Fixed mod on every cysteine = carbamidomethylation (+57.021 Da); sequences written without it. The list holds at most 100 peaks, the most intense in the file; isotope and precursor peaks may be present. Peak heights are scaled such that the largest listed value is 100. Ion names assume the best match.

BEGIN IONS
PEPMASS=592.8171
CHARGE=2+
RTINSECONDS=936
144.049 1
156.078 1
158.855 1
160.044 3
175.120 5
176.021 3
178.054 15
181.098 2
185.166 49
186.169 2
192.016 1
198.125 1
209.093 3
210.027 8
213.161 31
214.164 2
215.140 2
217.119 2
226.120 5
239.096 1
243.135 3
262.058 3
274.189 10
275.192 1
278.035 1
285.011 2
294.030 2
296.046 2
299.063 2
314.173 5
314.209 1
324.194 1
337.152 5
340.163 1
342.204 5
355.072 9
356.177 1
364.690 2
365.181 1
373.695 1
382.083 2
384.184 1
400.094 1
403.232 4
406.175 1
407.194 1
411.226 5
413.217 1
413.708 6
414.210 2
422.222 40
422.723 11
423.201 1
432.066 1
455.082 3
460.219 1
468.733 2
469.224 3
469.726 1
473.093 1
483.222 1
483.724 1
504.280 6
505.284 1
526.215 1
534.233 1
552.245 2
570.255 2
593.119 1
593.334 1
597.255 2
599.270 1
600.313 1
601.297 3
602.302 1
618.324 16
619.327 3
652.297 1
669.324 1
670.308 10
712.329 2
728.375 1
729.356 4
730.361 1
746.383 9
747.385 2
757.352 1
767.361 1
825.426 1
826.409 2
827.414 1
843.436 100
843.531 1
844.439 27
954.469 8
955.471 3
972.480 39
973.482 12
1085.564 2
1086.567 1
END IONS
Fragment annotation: 175.120: y1, 185.166: a2, 186.169: a2 isotope, 198.125: internal-PQ-CO, 213.161: b2, 214.164: b2 isotope, 215.140: internal-IE-CO, 226.120: internal-PQ, 243.135: internal-IE, 274.189: y2, 275.192: y2 isotope, 314.209: a3, 324.194: b3-H2O, 340.163: internal-PQN, 342.204: b3, 364.690: y6-H2O++, 365.181: y6-NH3++, 373.695: y6++, 403.232: y3, 413.217: y7-H2O++, 413.708: y7-NH3++, 414.210: y7-NH3++ isotope, 422.222: y7++, 422.723: y7++ isotope, 504.280: y4, 505.284: y4 isotope, 570.255: internal-PQNTE, 600.313: y5-H2O, 601.297: y5-NH3, 602.302: y5-NH3 isotope, 618.324: y5, 619.327: y5 isotope, 669.324: internal-PQNTEV, 728.375: y6-H2O, 729.356: y6-NH3, 730.361: y6-NH3 isotope, 746.383: y6, 747.385: y6 isotope, 825.426: y7-H2O, 826.409: y7-NH3, 827.414: y7-NH3 isotope, 843.436: y7, 844.439: y7 isotope, 954.469: y8-H2O, 955.471: y8-H2O isotope, 972.480: y8, 973.482: y8 isotope, 1085.564: y9, 1086.567: y9 isotope
Candidate: VIEPQNTEVR - 0.99
Monoisotopic mass: 1183.6197 Da
Intensity explained: 78%
Cleavages seen: 9 of 9
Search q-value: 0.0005
Protein match: BatD (KsCSTR_19080, Q1Q2F8)
Organism: Kuenenia stuttgartiensis
Residues the ladder does not order: none

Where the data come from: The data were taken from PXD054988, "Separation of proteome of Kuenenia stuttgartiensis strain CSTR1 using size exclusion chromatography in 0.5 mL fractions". The sample under study is from Candidatus Kuenenia stuttgartensis. The protein sample was treated with trypsin for digestion. Spectra were recorded on Orbitrap Fusion using HCD fragmentation.